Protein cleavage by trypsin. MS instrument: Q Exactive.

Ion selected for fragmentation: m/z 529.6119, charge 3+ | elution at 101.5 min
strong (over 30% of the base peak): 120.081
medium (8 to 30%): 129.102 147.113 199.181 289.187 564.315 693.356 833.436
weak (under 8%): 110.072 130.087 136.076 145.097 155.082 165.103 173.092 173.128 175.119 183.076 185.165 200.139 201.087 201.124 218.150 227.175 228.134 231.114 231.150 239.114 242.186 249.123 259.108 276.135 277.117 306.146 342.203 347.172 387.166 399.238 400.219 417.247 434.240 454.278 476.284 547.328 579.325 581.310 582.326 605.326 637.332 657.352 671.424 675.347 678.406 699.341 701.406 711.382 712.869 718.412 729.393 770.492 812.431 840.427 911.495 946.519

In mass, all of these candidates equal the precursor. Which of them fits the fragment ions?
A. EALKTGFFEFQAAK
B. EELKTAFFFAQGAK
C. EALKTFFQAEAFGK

Answer: A

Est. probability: 99%
Matched peaks: 120.081 imm. F, 129.102 y1-H2O, 130.087 y1-NH3, 145.097 y3++, 147.113 y1, 173.092 a2, 183.076 b2-H2O, 200.139 y2-H2O, 201.087 b2, 201.124 y2-NH3, 218.150 y2, 242.186 int. LK, 249.123 int. FE-CO, 259.108 int. FE-H2O, 276.135 int. FQ, 277.117 int. FE, 289.187 y3, 306.146 int. TGF, 347.172 int. FQA, 399.238 y4-H2O, 400.219 y4-NH3, 417.247 y4, 434.240 int. KTGF, 564.315 y5, 582.326 b6-H2O, 637.332 y11++, 675.347 y6-H2O, 693.356 y6, 729.393 y13++, 840.427 y7